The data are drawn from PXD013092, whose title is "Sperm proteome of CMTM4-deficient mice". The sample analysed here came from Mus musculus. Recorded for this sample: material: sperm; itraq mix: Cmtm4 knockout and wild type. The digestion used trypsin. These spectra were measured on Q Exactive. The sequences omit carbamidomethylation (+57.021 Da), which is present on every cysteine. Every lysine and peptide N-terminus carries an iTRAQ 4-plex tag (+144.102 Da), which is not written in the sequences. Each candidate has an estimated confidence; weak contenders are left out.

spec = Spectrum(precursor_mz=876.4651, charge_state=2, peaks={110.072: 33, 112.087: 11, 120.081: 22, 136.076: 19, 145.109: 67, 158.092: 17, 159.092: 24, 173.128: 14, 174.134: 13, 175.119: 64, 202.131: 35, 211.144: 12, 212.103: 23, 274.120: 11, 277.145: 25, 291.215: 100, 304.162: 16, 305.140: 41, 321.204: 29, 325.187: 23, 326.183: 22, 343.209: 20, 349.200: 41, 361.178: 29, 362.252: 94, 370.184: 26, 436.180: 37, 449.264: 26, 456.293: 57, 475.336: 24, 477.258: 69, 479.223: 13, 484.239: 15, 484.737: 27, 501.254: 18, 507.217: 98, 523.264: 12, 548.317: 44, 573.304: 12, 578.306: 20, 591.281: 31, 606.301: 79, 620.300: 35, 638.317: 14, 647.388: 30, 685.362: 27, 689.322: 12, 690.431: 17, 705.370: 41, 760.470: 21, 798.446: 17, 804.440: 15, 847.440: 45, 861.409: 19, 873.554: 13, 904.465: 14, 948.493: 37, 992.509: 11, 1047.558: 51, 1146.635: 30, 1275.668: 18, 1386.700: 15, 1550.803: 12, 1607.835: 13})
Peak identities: [(112.087, "immonium R-17"), (120.081, "immonium F"), (145.109, "whole tag"), (158.092, "y1-17"), (174.134, "a1"), (175.119, "y1"), (202.131, "b1"), (321.204, "a2"), (325.187, "PNI internal"), (349.200, "b2"), (449.264, "a3"), (477.258, "b3"), (523.264, "y4"), (578.306, "a4"), (606.301, "b4"), (705.370, "b5"), (804.440, "b6"), (847.440, "y7"), (948.493, "y8"), (1047.558, "y9"), (1146.635, "y10"), (1275.668, "y11"), (1386.700, "y12-17"), (1550.803, "y13")]
Call: GFQEVVTPNIFNSR (99%)
Modifications: only the fixed ones
Bonds covered: 9 of 13
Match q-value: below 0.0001
Source protein: Threonine--tRNA ligase 1, cytoplasmic (Tars1, Q9D0R2)
Protein positions: 367-380
Measured neutral mass: 1750.916 Da
Order not fixed by the main ion series: P8-I10, F11-S13